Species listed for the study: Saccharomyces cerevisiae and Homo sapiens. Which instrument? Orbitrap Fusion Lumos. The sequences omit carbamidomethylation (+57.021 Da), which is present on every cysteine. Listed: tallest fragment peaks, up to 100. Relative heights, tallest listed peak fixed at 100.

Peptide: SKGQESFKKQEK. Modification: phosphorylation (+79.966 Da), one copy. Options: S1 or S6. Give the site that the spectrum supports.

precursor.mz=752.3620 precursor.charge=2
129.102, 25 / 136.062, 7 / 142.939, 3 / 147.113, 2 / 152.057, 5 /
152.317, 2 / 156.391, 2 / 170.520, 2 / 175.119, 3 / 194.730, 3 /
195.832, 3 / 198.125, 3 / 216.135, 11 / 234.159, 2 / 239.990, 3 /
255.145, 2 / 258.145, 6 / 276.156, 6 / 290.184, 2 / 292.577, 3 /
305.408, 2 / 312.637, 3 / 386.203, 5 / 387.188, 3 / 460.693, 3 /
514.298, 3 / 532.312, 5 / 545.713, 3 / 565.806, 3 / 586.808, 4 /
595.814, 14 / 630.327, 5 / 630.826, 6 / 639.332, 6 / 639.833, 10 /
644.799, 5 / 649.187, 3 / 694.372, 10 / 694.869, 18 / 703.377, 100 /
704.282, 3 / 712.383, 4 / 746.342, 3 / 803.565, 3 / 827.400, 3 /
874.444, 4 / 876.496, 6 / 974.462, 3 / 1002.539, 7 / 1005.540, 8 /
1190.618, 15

S6 bears the modification, and the peptide is SKGQES[Phospho]FKKQEK. ion(s): b2+ at 216.135, y10++ at 644.799 and y7+ at 974.462 | fits: S6 | does not fit: S1.

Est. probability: 0.99
Matched peaks: 129.102 -> y1-H2O+, 147.113 -> y1+, 198.125 -> b2-H2O+, 216.135 -> b2+, 255.145 -> b3-H2O+, 258.145 -> y2-H2O+, 276.156 -> y2+, 386.203 -> y3-H2O+, 387.188 -> y3-NH3+, 514.298 -> y4-H2O+, 532.312 -> y4+, 565.806 -> b10-H3PO4++, 595.814 -> y10-H3PO4++, 630.327 -> b11-H3PO4++, 630.826 -> b11-H3PO4++ isotope, 644.799 -> y10++, 703.377 -> prec-H3PO4++, 746.342 -> b7-H3PO4+, 874.444 -> b8-H3PO4+, 876.496 -> y7-H3PO4+, 974.462 -> y7+, 1002.539 -> b9-H3PO4+, 1005.540 -> y8-H3PO4+, 1190.618 -> y10-H3PO4+